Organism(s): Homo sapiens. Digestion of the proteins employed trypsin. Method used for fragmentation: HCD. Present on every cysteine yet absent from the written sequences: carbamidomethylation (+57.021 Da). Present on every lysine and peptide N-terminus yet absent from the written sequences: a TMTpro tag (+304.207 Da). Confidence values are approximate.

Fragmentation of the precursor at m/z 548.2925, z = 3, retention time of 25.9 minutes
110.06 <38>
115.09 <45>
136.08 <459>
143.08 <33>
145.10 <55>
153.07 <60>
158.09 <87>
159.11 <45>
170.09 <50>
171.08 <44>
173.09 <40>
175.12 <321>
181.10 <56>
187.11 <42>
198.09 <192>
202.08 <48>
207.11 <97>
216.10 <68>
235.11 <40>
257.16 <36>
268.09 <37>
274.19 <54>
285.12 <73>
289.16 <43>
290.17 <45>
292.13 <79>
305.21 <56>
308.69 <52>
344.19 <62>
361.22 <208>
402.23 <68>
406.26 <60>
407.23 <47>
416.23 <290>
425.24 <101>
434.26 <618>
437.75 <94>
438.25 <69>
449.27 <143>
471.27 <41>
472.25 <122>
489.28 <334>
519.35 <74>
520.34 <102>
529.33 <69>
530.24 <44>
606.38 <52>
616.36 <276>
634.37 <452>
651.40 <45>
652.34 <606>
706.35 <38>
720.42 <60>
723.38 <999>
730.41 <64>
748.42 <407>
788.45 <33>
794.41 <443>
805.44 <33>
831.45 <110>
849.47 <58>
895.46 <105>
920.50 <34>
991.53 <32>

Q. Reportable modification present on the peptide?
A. No.

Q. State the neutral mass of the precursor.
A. 1641.856 Da, which is the difference m/z − 1.00728 multiplied by 3.

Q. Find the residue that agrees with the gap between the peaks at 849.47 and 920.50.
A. The match is alanine (A): gap 71.03, residue mass 71.04.

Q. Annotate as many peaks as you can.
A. 175.12 (y1 +R) | 274.19 (y2 +V) | 361.22 (y3 +S) | 489.28 (y4 +Q) | 652.34 (y5 +Y) | 723.38 (y6 +A) | 794.41 (y7 +A) | 895.46 (y8 +T) | 434.26 (b1 +E) | 634.37 (b3 +LS) | 748.42 (b4 +N) | 849.47 (b5 +T) | 920.50 (b6 +A) | 991.53 (b7 +A) | 158.09 (y1-NH3) | 257.16 (y2-NH3) | 344.19 (y3-NH3) | 471.27 (y4-H2O) | 472.25 (y4-NH3) | 706.35 (y6-NH3) | 529.33 (b2-H2O) | 616.36 (b3-H2O) | 730.41 (b4-H2O) | 831.45 (b5-H2O) | 406.26 (a1) | 519.35 (a2) | 606.38 (a3) | 720.42 (a4) | 115.09 (int AA-CO) | 143.08 (int AA) | 145.10 (int TA-CO) | 159.11 (int SV-CO) | 173.09 (int TA) | 187.11 (int SV) | 198.09 (int NT-H2O) | 202.08 (int SN) | 207.11 (int AY-CO) | 216.10 (int NT) | 235.11 (int AY) | 292.13 (int YQ) | 136.08 (imm. Y) | 305.21 (tag ion)

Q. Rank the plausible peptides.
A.
1. ELSNTAAYQSVR (prob. 0.90)

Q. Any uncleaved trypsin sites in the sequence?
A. Count: 0.

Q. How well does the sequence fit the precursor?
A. The calculated m/z comes out at 548.2955, for an error of -5.5 ppm.